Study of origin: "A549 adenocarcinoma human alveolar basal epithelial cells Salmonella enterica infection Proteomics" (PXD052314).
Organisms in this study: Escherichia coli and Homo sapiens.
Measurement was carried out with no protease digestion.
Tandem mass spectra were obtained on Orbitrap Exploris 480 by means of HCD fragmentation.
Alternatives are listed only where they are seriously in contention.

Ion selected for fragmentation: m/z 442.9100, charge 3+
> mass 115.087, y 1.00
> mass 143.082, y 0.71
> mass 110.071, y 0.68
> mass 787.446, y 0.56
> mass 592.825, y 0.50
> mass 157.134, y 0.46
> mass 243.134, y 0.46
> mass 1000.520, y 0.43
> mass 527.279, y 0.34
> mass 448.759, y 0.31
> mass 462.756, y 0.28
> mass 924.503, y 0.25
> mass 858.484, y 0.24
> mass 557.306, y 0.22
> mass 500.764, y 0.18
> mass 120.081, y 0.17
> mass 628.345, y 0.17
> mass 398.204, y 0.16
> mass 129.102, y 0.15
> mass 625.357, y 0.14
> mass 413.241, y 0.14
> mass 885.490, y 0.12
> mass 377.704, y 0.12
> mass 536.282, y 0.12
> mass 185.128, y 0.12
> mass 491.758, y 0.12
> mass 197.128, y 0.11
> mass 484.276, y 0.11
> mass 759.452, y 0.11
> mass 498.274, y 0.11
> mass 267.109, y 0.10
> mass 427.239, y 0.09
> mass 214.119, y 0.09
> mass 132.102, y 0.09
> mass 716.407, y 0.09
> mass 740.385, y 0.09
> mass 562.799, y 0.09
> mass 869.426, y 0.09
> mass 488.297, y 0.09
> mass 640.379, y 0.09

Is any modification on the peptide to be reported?
None.

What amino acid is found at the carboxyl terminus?
L/I, that is, leucine or isoleucine.

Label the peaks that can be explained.
- y1 +L, 132.10
- y3 +HE, 398.20
- y7, 885.49
- y8 +D, 1000.52
- y8(2+), 500.76
- y9(2+) +I, 557.31
- y10(2+) +A, 592.83
- y11(2+) +A, 628.35
- b2 +AA, 143.08
- b3 +A, 214.12
- y2-18, 243.13
- y8-18(2+), 491.76
- a2, 115.09
- AI-28 internal, 157.13
- AI internal, 185.13
- HE internal, 267.11
- ARIF internal, 488.30
- imm(H), 110.07
- imm(F), 120.08

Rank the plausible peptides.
{"AAAIDARIFHEL": "99%"}

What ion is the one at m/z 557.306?
It is y9(2+) at m/z 557.306: the last 9 residues (IDARIFHEL), charge 2+.

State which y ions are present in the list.
y1, y3, y7, y8, y9, y10 and y11.

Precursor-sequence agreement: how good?
Theoretical m/z = 442.9103, thus error = -0.8 ppm.

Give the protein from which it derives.
C-1-tetrahydrofolate synthase, cytoplasmic (MTHFD1, P11586, Homo sapiens), residues 457 to 468.